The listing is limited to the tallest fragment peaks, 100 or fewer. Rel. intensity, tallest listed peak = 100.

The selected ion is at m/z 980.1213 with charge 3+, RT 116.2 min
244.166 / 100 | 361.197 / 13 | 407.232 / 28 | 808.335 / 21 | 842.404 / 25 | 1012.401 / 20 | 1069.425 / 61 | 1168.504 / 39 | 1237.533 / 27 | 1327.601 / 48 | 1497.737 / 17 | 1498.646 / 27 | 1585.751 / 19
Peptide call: DSYHGTFFGGVSVSGIDQEINSSFYPK
How sure: good
Modifications: none; Calculated mass: 2937.3457 Da; Precursor error: -1.2 ppm; Explained intensity: 93%; Bond coverage: 10 of 26; Precursor neutral mass: 2937.342 Da; Stretches of unproven order: D1-F7, F8-G9, S12-S14, D17-I20, N21-F24, P26-K27
Ion assignments: y(2) 244.166 | y(3) 407.232 | b(7) 808.335 | y(7) 842.404 | b(9) 1012.401 | b(10) 1069.425 | b(11) 1168.504 | b(12)-H2O 1237.533 | y(11) 1327.601 | y(13) 1497.737 | b(15) 1498.646

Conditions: The sample was taken from Streptococcus mutans serotype C. Conditions of this sample: material: cytoplasmic membrane; medium: Terleckyj defined medium; genotype: srtA deletion. Digestion protease: trypsin. Spectrometer: Q Exactive HF.